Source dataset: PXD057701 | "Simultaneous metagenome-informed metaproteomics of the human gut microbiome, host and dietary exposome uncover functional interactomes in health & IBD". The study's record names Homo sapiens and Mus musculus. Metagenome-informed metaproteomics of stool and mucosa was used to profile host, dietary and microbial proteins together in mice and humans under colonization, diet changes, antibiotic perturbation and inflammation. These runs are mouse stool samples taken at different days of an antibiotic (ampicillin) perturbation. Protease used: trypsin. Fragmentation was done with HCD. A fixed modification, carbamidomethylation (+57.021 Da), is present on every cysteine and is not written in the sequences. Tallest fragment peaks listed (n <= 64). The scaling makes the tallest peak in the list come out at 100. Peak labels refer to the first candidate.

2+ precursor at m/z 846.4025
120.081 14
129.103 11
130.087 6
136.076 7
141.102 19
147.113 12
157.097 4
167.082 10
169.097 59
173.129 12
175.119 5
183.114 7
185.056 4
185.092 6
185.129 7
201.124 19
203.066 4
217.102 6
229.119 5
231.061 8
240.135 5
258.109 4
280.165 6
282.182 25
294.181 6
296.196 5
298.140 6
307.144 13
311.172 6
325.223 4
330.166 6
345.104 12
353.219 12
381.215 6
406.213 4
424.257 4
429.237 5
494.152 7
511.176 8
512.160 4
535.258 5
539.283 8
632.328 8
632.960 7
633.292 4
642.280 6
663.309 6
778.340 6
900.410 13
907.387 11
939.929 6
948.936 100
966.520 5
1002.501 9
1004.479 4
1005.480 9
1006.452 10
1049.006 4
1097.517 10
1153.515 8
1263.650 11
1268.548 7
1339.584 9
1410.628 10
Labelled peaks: 147.113: y1, 307.144: y2, 406.213: y3, 535.258: y4, 663.309: y5, 778.340: y6, 907.387: y7, 1006.452: y8, 1153.515: y9, 1268.548: y10, 1339.584: y11, 1410.628: y12, 169.097: b2, 282.182: b3, 353.219: b4, 424.257: b5, 539.283: b6, 129.103: y1-18, 130.087: y1-17, 141.102: a2, 325.223: a4, 258.109: internal AAD, 120.081: Imm-F
Proposed peptide: PAIAADFVEDQEVCK [99%]
Modified residues: only the fixed ones
Elemental formula: C73H114N18O26S
Intensity explained: 41%
Backbone bonds with an ion: 13 of 14
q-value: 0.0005
Organism: Mus musculus
Peptide ends: one end was not made by the enzyme